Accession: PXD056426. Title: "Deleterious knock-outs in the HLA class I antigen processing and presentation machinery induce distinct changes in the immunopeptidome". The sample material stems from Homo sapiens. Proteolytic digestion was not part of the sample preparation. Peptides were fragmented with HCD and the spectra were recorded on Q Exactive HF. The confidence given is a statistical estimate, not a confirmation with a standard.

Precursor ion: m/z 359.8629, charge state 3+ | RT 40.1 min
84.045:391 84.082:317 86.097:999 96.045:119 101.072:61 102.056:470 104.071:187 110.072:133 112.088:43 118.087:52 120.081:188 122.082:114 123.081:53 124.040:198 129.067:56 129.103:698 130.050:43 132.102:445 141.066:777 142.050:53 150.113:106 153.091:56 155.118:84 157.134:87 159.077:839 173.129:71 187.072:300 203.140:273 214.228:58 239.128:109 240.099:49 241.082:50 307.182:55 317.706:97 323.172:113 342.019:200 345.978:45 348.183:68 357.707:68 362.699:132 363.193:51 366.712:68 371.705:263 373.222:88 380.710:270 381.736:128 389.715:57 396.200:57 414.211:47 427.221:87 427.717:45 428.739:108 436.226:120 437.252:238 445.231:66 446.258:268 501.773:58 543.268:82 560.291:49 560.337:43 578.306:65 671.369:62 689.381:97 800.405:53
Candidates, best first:
1) GEEQRFKAL (almost certain)
Calculated monoisotopic mass: 1076.5615 Da | Error: +5.0 ppm | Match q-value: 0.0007 | Protein: Rho GTPase-activating protein 35 (ARHGAP35, Q9NRY4) | Protein positions: 525-533 | Species: Homo sapiens | Observed mass: 1076.567 Da | Residues the ladder does not order: G1-E2, R5-K7
Assigned peaks: 86.097 L/I immonium; 159.077 a2; 102.056 E immonium; 132.102 y1; 84.045 E-18 immonium; 84.082 K-17 immonium; 187.072 b2; 203.140 y2; 446.258 y7^2+; 437.252 y7-18^2+; 120.081 F immonium; 381.736 y6^2+; 317.706 y5^2+; 373.222 y6-17^2+; 101.072 Q immonium; 501.773 y8-18^2+; 396.200 int EQR-18; 414.211 int EQR; 112.088 R-17 immonium